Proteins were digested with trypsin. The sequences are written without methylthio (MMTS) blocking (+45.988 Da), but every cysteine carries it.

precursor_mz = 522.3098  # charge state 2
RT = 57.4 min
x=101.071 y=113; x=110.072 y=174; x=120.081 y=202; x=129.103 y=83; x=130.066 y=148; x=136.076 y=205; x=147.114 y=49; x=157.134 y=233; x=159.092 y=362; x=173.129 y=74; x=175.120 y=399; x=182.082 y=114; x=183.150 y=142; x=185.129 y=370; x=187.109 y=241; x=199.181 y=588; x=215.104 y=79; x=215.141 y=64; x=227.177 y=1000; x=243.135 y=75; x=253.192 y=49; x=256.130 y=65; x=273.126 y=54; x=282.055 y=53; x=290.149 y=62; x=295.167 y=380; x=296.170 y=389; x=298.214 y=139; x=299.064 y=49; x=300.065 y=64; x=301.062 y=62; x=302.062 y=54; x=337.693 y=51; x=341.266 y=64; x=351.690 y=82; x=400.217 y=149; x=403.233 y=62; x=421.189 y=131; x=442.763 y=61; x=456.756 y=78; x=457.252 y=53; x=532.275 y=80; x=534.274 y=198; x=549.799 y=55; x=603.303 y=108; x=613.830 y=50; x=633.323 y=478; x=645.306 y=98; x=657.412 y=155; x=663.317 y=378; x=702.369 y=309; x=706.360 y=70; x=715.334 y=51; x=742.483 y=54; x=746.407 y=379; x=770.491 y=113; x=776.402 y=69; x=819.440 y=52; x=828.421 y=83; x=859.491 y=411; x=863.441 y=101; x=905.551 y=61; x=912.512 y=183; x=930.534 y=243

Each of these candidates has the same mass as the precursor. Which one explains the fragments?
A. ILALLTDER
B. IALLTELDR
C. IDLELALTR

Candidate B: IALLTELDR.

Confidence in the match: secure
Fragment annotation:
157.134 a2
175.120 y1
185.129 b2
290.149 y2
298.214 b3
403.233 y3
457.252 y8-17^2+
532.275 y4
633.323 y5
746.407 y6
859.491 y7
912.512 y8-18
930.534 y8